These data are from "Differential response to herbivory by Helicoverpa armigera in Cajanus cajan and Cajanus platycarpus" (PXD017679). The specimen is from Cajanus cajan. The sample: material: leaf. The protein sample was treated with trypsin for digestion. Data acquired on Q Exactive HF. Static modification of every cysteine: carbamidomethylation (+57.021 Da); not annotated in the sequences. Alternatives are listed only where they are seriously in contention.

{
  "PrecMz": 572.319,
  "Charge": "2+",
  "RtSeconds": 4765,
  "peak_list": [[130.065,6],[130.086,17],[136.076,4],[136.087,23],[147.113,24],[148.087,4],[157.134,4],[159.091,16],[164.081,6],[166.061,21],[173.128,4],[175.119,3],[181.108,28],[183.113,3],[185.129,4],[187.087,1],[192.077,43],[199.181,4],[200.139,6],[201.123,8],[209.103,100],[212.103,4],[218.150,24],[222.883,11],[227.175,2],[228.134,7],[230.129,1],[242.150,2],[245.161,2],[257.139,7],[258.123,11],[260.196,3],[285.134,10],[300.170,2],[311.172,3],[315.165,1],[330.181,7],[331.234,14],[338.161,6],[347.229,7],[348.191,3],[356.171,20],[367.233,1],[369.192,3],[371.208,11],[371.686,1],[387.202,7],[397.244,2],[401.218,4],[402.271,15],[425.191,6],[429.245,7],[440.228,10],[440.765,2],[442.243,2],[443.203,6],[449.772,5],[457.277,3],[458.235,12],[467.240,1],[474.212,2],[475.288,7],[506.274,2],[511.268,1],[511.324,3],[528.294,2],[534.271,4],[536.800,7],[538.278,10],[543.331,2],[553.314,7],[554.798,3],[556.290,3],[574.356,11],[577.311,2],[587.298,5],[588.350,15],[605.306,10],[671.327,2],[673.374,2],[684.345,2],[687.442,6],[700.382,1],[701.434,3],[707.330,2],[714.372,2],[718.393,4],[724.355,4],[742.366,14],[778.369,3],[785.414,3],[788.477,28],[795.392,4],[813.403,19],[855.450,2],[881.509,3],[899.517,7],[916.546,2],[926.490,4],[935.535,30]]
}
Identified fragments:
m/z 147.113: y1
m/z 218.150: y2
m/z 331.234: y3
m/z 402.271: y4
m/z 588.350: y5
m/z 701.434: y6
m/z 935.535: y8
m/z 536.800: y9^2
m/z 209.103: b2
m/z 356.171: b3
m/z 443.203: b4
m/z 556.290: b5
m/z 742.366: b6
m/z 371.686: b6^2
m/z 813.403: b7
m/z 926.490: b8
m/z 130.086: y1-NH3
m/z 200.139: y2-H2O
m/z 201.123: y2-NH3
m/z 338.161: b3-H2O
m/z 425.191: b4-H2O
m/z 538.278: b5-H2O
m/z 724.355: b6-H2O
m/z 795.392: b7-H2O
m/z 181.108: a2
m/z 528.294: a5
m/z 714.372: a6
m/z 785.414: a7
m/z 157.134: int(AL-CO)
m/z 185.129: int(AL)
m/z 230.129: int(WA-CO)
m/z 257.139: int(HF-CO)
m/z 258.123: int(WA)
m/z 285.134: int(HF)
m/z 300.170: int(IW)
m/z 330.181: int(FSI-H2O)
m/z 348.191: int(FSI)
m/z 369.192: int(SIW-H2O)
m/z 371.208: int(IWA)
m/z 387.202: int(SIW)
m/z 442.243: int(WALA)
m/z 534.271: int(FSIW)
m/z 159.091: immonium W
Best hit: AHFSIWALAK
Confidence: 99%
Mods: none | Calculated monoisotopic mass: 1142.6237 Da | Cleavages seen: 9 of 9 | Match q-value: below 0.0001 | Taxon: Cajanus cajan